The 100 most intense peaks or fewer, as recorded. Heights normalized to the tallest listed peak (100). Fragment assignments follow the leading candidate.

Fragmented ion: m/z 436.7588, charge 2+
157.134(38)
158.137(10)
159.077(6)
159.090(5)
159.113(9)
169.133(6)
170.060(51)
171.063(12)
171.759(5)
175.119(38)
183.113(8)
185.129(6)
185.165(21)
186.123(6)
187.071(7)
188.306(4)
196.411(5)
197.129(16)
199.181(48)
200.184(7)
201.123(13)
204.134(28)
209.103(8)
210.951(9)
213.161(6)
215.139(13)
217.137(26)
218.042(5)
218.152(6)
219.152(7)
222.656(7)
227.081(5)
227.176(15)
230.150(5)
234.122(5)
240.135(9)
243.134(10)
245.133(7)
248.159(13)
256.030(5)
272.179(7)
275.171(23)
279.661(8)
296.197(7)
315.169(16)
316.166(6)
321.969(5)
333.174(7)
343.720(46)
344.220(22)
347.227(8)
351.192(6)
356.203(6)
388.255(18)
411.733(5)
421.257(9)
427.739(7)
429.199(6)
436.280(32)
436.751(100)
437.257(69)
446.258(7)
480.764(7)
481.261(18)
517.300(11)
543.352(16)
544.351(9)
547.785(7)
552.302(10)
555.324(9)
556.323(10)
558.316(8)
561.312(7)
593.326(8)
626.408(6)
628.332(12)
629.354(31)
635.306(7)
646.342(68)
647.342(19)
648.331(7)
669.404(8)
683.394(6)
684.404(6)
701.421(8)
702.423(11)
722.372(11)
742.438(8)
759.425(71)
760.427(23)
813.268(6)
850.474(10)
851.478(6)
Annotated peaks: a2 = 199.181; a2 iso1 = 200.184; y2-NH3 = 201.123; y2 = 218.152; b2 = 227.176; y3 = 275.171; y4 = 388.255; internal-EELG = 429.199; y5 = 517.300; y6-H2O = 628.332; y6 = 646.342; y6 iso1 = 647.342; y7 = 759.425; y7 iso1 = 760.427
Sequences that fit: {"ILEELGAK": "very strong"}
Formula: C39H69N9O13 | Monoisotopic mass: 871.5015 Da | Intensity explained: 25% | Cleavages seen: 6 of 7 | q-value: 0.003 | Organism: Aquifex aeolicus | Neutral mass: 871.503 Da

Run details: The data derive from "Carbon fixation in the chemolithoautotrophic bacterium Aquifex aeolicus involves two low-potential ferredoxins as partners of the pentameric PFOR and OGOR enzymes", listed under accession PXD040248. Sample organism: Aquifex aeolicus. The sample: strain: VF5; material: cells; medium: SME mineral medium with H2/CO2 and thiosulfate; time: late exponential phase; extract: soluble fraction. The protease here was trypsin. The measurements used Q Exactive as the mass spectrometer and HCD for fragmentation.